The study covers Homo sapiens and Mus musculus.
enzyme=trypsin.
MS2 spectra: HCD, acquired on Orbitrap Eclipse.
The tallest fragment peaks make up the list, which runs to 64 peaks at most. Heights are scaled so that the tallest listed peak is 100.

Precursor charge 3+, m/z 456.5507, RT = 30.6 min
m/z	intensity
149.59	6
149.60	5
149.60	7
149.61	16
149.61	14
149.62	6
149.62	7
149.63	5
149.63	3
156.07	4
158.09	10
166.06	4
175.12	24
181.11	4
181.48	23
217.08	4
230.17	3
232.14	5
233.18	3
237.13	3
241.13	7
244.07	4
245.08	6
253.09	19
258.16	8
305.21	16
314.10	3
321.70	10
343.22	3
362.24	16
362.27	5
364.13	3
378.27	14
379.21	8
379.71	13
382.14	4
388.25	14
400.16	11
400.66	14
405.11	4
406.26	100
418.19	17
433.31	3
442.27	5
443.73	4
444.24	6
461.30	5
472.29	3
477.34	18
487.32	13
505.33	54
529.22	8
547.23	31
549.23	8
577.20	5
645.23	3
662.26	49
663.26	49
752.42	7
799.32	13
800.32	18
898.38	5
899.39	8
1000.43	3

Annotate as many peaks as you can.
y1 at 175.12, b1 at 406.26, b2 at 505.33, b3^2+ at 321.70, b4^2+ at 379.21, b5^2+ at 443.73, y1-NH3 at 158.09, y2-CH4SO at 258.16, y3-CH4SO at 418.19, y4-CH4SO at 547.23, y5-CH4SO at 662.26, y6-CH4SO at 799.32, y7-CH4SO at 898.38, b2-H2O at 487.32, a1 at 378.27, a2 at 477.34, HDE-H2O internal at 364.13, HDE internal at 382.14, DEC(+57.02) internal at 405.11, cleaved tag at 305.21

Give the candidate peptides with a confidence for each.
(+304.21)-TVHDEC(+57.02)M(+15.99)R
Probability correct: 0.99

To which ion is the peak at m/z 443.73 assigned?
The peak at m/z 443.73 is the ion b5^2+, which here means the first 5 residues (TVHDE), charge 2+.

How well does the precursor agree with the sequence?
With a calculated m/z of 456.5504, the error comes to +0.6 ppm.